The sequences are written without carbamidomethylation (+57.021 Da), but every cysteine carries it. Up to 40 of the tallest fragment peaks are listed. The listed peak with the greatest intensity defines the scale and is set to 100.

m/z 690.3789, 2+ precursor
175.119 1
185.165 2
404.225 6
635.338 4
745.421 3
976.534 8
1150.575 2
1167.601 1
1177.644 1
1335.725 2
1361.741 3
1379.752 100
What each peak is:
175.119: y1
185.165: a2
404.225: y3
635.338: b6
745.421: y6
976.534: b9
1150.575: y10-17
1167.601: y10
1379.752: precursor
Best hit: LVSVVDIIDQTR with a sodium ion in place of a proton (+21.982 Da); the site is not settled
ID confidence: 0.40
Competing matches: other, probability 0.60
Neutral mass: 1378.743 Da

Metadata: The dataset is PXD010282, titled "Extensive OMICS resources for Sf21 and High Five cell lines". Species in the dataset: Spodoptera frugiperda and Trichoplusia ni. Sample conditions: strain: High Five; material: cells; extract: tryptic peptides, high pH reversed-phase prefractionated; method: MaxQuant Andromeda peak list, HCD FTMS. Digestion of the proteins employed trypsin. The peak lists were processed by MaxQuant, which moves fragments of known charge to their 1+ m/z.